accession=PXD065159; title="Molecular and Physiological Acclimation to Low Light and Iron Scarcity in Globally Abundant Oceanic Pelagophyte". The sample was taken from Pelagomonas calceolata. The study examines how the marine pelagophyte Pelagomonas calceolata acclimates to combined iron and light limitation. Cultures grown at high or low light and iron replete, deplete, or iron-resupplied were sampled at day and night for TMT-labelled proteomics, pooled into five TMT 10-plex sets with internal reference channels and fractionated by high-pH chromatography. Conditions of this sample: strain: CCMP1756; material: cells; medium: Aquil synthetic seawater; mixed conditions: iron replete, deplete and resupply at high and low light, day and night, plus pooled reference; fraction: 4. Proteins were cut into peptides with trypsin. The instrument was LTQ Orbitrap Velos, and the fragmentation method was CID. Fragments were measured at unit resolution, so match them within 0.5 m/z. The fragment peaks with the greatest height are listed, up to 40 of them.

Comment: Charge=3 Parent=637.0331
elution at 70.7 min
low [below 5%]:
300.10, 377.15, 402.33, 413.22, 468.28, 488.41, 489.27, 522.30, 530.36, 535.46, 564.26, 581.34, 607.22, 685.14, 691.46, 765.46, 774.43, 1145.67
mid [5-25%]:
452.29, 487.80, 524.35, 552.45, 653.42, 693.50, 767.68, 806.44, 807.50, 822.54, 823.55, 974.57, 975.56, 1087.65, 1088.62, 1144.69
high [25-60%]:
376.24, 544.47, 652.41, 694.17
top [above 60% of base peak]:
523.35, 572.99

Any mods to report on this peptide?
Yes. On the peptide: a TMT 6/10/11-plex tag on the N-terminus and a TMT 6/10/11-plex tag on K13.

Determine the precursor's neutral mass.
Subtract 1.00728 from the m/z and multiply the result by 3: 1908.077 Da.

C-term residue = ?
Lysine (K)

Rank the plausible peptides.
[+229.1629]-NSFLDPAIGLEFK[+229.1629]
Confidence in the match: high, 99%
Close rivals: none in contention

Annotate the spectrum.
m/z 376.24: y1
m/z 377.15: y1 isotope
m/z 413.22: b2-H2O
m/z 452.29: b6 2+
m/z 468.28: y6 2+
m/z 487.80: b7 2+
m/z 523.35: y2
m/z 524.35: y2 isotope
m/z 535.46: b8-H2O 2+
m/z 544.47: b8 2+
m/z 552.45: y8 2+
m/z 572.99: b9 2+
m/z 652.41: y3
m/z 653.42: y3 isotope
m/z 691.46: b4
m/z 694.17: b11 2+
m/z 765.46: y4
m/z 767.68: b12 2+
m/z 774.43: y12-H2O 2+
m/z 806.44: b5
m/z 807.50: b5 isotope
m/z 822.54: y5
m/z 823.55: y5 isotope
m/z 974.57: b7
m/z 975.56: b7 isotope
m/z 1087.65: b8
m/z 1088.62: b8 isotope
m/z 1144.69: b9
m/z 1145.67: b9 isotope

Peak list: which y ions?
y1, y2, y3, y4, y5, y6 and y8.

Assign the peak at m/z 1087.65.
It is b8 at m/z 1087.65: the first 8 residues (NSFLDPAI), charge 1+.

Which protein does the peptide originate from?
Uncharacterized protein (PECAL_1P15280, A0A8J2SCH4), residues 120 to 132.